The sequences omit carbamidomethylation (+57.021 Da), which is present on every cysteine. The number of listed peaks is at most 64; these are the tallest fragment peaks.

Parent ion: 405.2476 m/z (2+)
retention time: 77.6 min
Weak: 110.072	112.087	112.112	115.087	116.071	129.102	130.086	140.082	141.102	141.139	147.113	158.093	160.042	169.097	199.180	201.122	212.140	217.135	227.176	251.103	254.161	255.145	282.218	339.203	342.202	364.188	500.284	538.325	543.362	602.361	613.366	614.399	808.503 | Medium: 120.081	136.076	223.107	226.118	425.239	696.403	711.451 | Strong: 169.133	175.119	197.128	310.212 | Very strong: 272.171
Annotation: 112.087: immonium R-NH3; 158.093: y1-NH3; 169.133: a2; 175.119: y1; 197.128: b2; 282.218: a3; 310.212: b3; 500.284: y4; 613.366: y5
Candidate sequences:
#1 PVIPEVR (confidence 50%)

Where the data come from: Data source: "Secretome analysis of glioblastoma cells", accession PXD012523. The sample comes from Homo sapiens. Digested with trypsin. Spectrometer: Q Exactive.